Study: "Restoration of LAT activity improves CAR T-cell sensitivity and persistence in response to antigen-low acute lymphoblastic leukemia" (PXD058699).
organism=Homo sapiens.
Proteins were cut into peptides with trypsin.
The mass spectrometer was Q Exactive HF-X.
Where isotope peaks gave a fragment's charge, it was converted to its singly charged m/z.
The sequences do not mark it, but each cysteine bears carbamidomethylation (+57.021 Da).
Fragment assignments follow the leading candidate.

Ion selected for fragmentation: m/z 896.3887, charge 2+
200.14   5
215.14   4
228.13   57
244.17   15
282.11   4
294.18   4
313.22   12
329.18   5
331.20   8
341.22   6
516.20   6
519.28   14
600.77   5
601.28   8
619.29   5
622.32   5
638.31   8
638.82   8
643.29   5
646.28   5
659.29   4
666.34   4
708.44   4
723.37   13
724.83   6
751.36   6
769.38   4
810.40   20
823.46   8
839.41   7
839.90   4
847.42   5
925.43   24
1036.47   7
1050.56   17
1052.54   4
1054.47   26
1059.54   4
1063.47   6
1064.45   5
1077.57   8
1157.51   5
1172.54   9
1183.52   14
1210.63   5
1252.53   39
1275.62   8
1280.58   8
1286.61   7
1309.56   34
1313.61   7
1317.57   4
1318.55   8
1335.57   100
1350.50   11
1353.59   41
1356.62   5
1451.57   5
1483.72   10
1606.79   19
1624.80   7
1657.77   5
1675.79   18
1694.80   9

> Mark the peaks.
mz,ion
244.17,y2 +PK
331.20,y3 +S
519.28,y5 +ST
666.34,y6 +F
723.37,y7 +G
810.40,y8 +S
925.43,y9 +D
1054.47,y10 +E
1183.52,y11 +E
1350.50,y12 +S[Phospho]
1451.57,y13 +T
228.13,b3 +GGL
341.22,b4 +L
1036.47,y10-H2O
1252.53,y12-H3PO4
1353.59,y13-H3PO4
200.14,a3
313.22,a4
215.14,int. LT

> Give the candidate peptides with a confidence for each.
1. GGLLTS[Phospho]EEDSGFSTSPK [98%]

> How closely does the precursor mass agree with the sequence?
The m/z should be 896.3879 in theory, so the error is +0.9 ppm.

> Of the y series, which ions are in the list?
y2, y3, y5, y6, y7, y8, y9, y10, y11, y12 and y13.

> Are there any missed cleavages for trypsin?
No, none.

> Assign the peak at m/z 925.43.
The ion y9 gives the peak at m/z 925.43; it corresponds to the last 9 residues (DSGFSTSPK), charge 1+.